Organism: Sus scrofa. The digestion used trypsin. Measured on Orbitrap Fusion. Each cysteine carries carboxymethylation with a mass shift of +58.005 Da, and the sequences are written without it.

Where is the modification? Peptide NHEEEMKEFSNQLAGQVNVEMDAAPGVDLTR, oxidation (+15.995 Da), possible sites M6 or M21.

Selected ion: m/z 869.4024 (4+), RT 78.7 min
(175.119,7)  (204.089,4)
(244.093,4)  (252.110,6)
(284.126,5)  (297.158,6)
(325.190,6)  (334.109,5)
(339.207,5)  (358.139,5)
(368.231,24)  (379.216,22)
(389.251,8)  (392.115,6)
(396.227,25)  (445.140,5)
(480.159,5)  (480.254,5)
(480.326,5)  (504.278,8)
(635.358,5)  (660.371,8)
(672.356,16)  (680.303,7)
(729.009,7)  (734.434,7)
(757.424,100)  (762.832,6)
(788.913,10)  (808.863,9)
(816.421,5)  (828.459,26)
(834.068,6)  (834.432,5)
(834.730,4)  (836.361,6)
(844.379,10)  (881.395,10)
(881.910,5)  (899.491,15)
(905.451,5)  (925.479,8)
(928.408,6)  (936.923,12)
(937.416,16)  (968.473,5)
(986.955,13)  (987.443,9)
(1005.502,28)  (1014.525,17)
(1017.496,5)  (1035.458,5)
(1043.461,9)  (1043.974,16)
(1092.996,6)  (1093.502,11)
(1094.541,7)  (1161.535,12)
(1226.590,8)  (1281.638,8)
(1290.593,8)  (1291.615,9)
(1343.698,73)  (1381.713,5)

Checked against b14^2 at 844.379, b16^2 at 936.923 and y11 at 1161.535: M21 fits, no fit for M6. The modification is assigned to M21: NHEEEMKEFSNQLAGQVNVEM[Oxidation]DAAPGVDLTR.

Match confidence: secure, 99%
Identified fragments:
175.119  y1
252.110  b2
297.158  int(AAPG)
325.190  int(APGV)
334.109  int(M[Oxidation]DA)
379.216  y7^2
389.251  y3
392.115  int(EM[Oxidation]D)
504.278  y4
660.371  y6
729.009  b19^3
757.424  y7
808.863  b13^2
828.459  y8
844.379  b14^2
899.491  y9
928.408  b16-17^2
936.923  b16^2
1014.525  y10
1043.461  b18^2
1092.996  b19^2
1093.502  b19^2 iso1
1161.535  y11
1290.593  y12